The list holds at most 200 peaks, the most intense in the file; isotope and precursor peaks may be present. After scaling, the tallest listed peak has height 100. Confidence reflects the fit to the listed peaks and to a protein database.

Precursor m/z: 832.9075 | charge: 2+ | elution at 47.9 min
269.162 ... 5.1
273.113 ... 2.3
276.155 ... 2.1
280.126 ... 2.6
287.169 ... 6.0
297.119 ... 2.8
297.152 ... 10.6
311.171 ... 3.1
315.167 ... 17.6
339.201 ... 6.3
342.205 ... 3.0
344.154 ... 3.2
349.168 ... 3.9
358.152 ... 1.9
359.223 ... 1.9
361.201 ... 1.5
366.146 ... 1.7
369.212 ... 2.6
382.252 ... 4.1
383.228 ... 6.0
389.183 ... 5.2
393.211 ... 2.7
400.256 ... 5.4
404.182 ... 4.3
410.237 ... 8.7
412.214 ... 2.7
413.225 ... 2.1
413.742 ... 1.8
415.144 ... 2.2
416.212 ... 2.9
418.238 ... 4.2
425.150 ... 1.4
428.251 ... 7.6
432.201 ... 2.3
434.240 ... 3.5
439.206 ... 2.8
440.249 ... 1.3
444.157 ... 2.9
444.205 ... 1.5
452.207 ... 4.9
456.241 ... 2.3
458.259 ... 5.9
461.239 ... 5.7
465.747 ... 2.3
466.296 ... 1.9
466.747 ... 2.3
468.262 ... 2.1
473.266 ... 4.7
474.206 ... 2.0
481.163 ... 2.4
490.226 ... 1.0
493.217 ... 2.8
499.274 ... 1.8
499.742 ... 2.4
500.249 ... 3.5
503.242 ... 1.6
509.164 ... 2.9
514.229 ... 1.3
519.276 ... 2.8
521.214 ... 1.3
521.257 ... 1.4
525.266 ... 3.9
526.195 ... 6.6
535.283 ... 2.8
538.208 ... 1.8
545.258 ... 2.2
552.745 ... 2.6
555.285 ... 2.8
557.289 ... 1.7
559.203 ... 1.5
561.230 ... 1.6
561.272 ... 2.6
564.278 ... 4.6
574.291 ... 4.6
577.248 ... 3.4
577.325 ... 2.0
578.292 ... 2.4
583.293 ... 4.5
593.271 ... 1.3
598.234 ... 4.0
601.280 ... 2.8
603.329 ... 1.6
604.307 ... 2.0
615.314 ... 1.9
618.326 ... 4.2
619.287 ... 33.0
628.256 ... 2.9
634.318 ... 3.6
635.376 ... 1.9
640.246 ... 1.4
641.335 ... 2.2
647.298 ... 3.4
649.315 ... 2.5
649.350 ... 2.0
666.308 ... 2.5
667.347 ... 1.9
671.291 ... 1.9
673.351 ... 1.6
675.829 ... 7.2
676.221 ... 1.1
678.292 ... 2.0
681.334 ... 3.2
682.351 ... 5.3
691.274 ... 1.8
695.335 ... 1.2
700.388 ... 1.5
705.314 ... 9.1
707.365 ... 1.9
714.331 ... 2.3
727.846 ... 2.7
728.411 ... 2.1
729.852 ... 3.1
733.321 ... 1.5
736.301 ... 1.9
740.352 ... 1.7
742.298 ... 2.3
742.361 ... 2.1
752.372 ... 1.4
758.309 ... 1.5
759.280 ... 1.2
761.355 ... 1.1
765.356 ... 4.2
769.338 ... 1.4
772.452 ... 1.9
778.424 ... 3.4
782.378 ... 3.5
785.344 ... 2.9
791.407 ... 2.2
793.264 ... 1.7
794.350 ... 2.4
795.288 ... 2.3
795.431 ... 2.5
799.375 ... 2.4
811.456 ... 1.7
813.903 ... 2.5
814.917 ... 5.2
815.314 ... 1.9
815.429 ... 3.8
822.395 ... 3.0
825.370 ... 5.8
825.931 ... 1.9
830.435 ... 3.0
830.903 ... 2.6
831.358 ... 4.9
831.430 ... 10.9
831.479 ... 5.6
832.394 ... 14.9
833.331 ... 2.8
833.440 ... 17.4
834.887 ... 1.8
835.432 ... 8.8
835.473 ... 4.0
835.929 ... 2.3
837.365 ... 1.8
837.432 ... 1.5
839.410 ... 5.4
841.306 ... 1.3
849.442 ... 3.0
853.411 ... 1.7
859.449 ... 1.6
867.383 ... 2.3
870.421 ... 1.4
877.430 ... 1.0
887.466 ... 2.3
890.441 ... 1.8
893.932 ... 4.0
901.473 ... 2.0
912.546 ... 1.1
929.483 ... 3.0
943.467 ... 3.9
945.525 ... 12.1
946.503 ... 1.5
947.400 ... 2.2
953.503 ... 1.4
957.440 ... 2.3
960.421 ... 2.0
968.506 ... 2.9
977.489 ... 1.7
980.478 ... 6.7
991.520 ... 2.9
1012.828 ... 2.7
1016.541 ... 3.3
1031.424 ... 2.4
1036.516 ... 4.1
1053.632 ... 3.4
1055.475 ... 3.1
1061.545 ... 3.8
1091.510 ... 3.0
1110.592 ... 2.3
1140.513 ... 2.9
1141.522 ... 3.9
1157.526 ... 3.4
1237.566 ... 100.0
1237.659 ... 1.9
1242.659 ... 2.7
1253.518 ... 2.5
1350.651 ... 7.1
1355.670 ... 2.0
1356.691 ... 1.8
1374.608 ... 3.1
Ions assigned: y5 681.334 | y8 980.478 | y9 1140.513 | y10 1237.566 | y10^2 619.287 | y11 1350.651 | y11^2 675.829 | b4 315.167 | b5 428.251 | b8 742.361 | b4-H2O 297.152 | b5-H2O 410.237 | a4 287.169 | a5 400.256 | int(PC(+57.02)GE) 444.157 | y9 M+1 1141.522
Peptide candidates:
1) GASVIPC(+57.02)GEIYGQWK (prob. 90%)
Precursor mass error: -1.4 ppm; Explained intensity: 29%; Backbone bonds with an ion: 6 of 14; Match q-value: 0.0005

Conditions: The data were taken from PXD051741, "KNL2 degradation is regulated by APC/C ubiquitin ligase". Source species: Arabidopsis thaliana. Conditions of this sample: extract: IgG bead affinity purification, in-gel tryptic digest. Proteins were digested with trypsin. MS instrument: maXis.